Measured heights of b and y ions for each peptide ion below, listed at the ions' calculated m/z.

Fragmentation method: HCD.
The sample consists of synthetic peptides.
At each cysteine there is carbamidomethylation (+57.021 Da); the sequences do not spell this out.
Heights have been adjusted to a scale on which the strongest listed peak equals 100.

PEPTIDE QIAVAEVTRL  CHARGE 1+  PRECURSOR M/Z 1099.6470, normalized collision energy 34
242.150: 58% b2
288.203: 16% y2
313.187: 100% b3
389.251: 22% y3
412.255: 45% b4
483.293: 26% b5
488.319: 79% y4
612.335: 38% b6
617.362: 9% y5
688.399: 13% y6
711.404: 20% b7
858.504: 11% y8
968.552: 72% b9
971.588: 7% y9

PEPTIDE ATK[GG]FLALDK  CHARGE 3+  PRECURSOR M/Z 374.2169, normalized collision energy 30
147.113: 38% y1
173.092: 12% b2
188.116: 1% y3(2+)
223.634: 2% y4(2+)
262.140: 87% y2
375.224: 42% y3
415.230: 13% b3
446.261: 100% y4
474.779: 1% y7(2+)
559.345: 27% y5
562.298: 11% b4
675.382: 3% b5
706.413: 20% y6
746.420: 1% b6

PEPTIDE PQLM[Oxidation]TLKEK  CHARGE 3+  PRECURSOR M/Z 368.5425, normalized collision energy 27
147.113: 52% y1
202.629: 2% y3(2+)
226.119: 100% b2
259.171: 9% y4(2+)
276.155: 53% y2
309.695: 8% y5(2+)
339.203: 82% b3
383.212: 22% y6(2+)
404.250: 99% y3
439.754: 48% y7(2+)
479.257: 17% b8(2+)
503.784: 24% y8(2+)
517.334: 52% y4
587.286: 24% b5
618.382: 76% y5
700.370: 7% b6
765.417: 33% y6
878.502: 5% y7

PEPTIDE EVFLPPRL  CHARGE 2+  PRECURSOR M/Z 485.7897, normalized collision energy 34
229.118: 19% b2
241.658: 13% y4(2+)
288.203: 3% y2
376.187: 7% b3
385.256: 7% y3
482.309: 100% y4
595.393: 18% y5
742.461: 40% y6

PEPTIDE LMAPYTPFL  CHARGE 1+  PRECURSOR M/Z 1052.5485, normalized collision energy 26
245.132: 19% b2
376.223: 86% y3
477.271: 39% y4
677.333: 81% b6
737.387: 100% y6
774.385: 8% b7
808.424: 40% y7
921.454: 15% b8

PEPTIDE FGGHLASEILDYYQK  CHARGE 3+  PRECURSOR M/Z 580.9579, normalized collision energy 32
147.113: 10% y1
205.097: 2% b2
256.634: 2% b5(2+)
275.171: 20% y2
335.669: 2% b7(2+)
399.178: 12% b4
400.190: 7% b8(2+)
415.208: 5% y6(2+)
438.235: 26% y3
456.732: 4% b9(2+)
512.262: 21% b5
570.788: 1% b11(2+)
583.299: 28% b6
601.298: 46% y4
652.320: 17% b12(2+)
670.331: 15% b7
716.325: 95% y5
799.373: 100% b8
829.409: 70% y6
912.457: 44% b9
942.493: 12% y7
1025.542: 1% b10
1140.568: 4% b11
1158.568: 2% y9
1303.632: 2% b12

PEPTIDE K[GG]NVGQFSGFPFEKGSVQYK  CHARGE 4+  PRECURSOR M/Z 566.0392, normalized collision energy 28
147.113: 5% y1
228.632: 2% b3(2+)
257.143: 2% b4(2+)
310.176: 7% y2
321.172: 4% b5(2+)
357.188: 10% b2
394.706: 2% b6(2+)
394.877: 13% y10(3+)
405.229: 2% y7(2+)
438.235: 5% y3
456.257: 14% b3
513.278: 15% b4
537.303: 2% y4
540.940: 3% y14(3+)
543.285: 7% y9(2+)
591.811: 100% y10(2+)
641.337: 49% b5
665.346: 14% y11(2+)
681.357: 12% y6
693.856: 61% y12(2+)
737.372: 89% y13(2+)
788.405: 9% b6
809.452: 6% y7
810.906: 48% y14(2+)
874.936: 2% y15(2+)
875.437: 6% b7
903.446: 5% y16(2+)
932.458: 4% b8
938.494: 6% y8
1085.563: 4% y9
1182.615: 15% y10

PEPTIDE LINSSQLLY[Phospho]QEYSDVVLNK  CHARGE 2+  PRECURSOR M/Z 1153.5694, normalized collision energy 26
147.113: 3% y1
227.175: 11% b2
261.156: 47% y2
341.218: 22% b3
374.240: 80% y3
428.250: 7% b4
473.308: 54% y4
515.282: 4% b5
572.377: 28% y5
643.341: 34% b6
687.404: 18% y6
756.425: 48% b7
774.436: 39% y7
869.509: 28% b8
937.499: 32% y8
1040.485: 28% y17(2+)
1066.542: 42% y9
1112.539: 22% b9
1194.600: 61% y10
1369.640: 14% b11
1437.630: 100% y11
1550.714: 59% y12
1663.798: 45% y13

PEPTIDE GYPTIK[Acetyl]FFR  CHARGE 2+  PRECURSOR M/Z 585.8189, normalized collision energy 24
221.092: 3% b2
469.256: 2% y3
475.777: 100% y7(2+)
639.361: 4% y4
752.445: 4% y5
853.493: 4% y6
950.546: 14% y7

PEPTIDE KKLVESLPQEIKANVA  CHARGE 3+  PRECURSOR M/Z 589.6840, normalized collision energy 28
129.102: 5% b2(2+)
189.123: 4% y2
257.197: 2% b2
343.216: 1% b6(2+)
370.281: 2% b3
399.758: 10% b7(2+)
436.745: 1% y8(2+)
448.284: 4% b8(2+)
469.350: 4% b4
485.272: 100% y9(2+)
502.298: 6% y5
512.313: 7% b9(2+)
541.814: 2% y10(2+)
576.835: 7% b10(2+)
598.392: 6% b5
615.382: 10% y6
633.377: 2% b11(2+)
685.424: 9% b6
697.424: 1% b12(2+)
732.943: 3% b13(2+)
744.425: 15% y7
789.964: 24% b14(2+)
798.508: 49% b7
839.499: 11% b15(2+)
872.484: 6% y8
969.536: 16% y9
1023.620: 1% b9

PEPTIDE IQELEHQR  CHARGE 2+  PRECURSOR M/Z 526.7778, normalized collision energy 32
175.119: 9% y1
242.150: 35% b2
303.178: 12% y2
371.193: 15% b3
406.206: 7% y6(2+)
440.236: 21% y3
470.236: 25% y7(2+)
569.279: 20% y4
682.363: 32% y5
811.406: 100% y6
939.464: 15% y7

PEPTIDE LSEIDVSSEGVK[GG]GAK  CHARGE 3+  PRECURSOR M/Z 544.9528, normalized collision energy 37
147.113: 25% y1
201.123: 38% b2
218.150: 11% y2
275.171: 52% y3
308.692: 4% y5(2+)
330.166: 27% b3
337.203: 3% y6(2+)
443.250: 5% b4
445.241: 2% y8(2+)
488.757: 3% y9(2+)
517.309: 88% y4
538.291: 4% y10(2+)
558.277: 19% b5
616.378: 21% y5
657.345: 7% b6
673.399: 94% y6
744.377: 3% b7
802.442: 30% y7
889.474: 53% y8
976.506: 100% y9
1075.574: 20% y10
1190.601: 34% y11
1303.685: 4% y12

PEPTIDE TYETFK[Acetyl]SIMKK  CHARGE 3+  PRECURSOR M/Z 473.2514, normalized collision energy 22
147.113: 2% y1
265.118: 18% b2
388.739: 2% y6(2+)
394.161: 2% b3
406.248: 2% y3
462.273: 4% y7(2+)
512.797: 17% y8(2+)
519.332: 1% y4
577.318: 100% y9(2+)
606.364: 5% y5
658.850: 29% y10(2+)
776.470: 2% y6
923.538: 2% y7